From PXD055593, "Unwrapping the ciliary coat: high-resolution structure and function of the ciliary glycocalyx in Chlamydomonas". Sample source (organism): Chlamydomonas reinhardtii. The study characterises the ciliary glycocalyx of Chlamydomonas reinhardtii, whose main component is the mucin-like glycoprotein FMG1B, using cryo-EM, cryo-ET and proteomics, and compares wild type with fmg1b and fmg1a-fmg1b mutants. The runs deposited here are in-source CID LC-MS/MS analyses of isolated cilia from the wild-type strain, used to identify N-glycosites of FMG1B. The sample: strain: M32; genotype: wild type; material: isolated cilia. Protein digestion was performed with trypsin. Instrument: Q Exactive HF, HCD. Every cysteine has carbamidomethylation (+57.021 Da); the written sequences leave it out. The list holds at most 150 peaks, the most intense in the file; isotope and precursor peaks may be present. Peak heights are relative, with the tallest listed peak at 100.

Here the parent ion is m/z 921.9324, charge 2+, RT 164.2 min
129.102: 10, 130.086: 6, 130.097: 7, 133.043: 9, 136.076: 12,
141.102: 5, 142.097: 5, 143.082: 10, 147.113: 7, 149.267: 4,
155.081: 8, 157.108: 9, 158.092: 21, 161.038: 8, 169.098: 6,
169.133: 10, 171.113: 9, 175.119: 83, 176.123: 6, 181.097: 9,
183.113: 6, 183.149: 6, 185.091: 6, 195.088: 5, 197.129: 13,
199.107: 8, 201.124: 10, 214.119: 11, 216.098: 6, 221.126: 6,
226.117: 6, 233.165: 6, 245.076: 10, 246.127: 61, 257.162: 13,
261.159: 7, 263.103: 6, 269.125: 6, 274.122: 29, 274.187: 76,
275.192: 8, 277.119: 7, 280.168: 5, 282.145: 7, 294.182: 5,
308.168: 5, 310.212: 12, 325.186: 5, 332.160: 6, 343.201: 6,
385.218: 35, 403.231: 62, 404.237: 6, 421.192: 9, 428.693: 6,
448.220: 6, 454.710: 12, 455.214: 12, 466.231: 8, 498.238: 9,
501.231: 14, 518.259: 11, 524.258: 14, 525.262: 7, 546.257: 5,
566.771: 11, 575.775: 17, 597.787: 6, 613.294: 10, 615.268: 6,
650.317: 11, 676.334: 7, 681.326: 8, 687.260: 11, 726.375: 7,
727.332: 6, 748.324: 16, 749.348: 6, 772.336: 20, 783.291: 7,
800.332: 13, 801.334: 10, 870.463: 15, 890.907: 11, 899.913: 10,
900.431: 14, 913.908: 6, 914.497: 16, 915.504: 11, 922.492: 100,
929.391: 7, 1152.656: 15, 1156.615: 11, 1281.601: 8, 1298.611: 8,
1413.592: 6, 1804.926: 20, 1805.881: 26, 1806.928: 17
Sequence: CIFLDLEPTVVDEVR, carrying a calcium ion in place of two protons (+37.947 Da) at an undetermined site
ID confidence: 0.90
Labelled peaks: 133.04: a1 | 157.11: y1-H2O | 158.09: y1-NH3 | 171.11: internal-PT-CO | 175.12: y1 | 176.12: y1 iso1 | 181.10: internal-PT-H2O | 183.11: internal-TV-H2O | 199.11: internal-PT | 201.12: internal-TV | 233.17: internal-IF-CO | 245.08: internal-DE | 246.13: a2 | 257.16: y2-NH3 | 261.16: internal-IF | 274.12: b2 | 274.19: y2 | 275.19: y2 iso1 | 385.22: y3-H2O | 403.23: y3 | 404.24: y3 iso1 | 421.19: b3 | 501.23: y4-NH3 | 518.26: y4 | 772.34: a6 | 800.33: b6 | 801.33: b6 iso1 | 914.50: y8 | 915.50: y8 iso1 | 1156.62: y10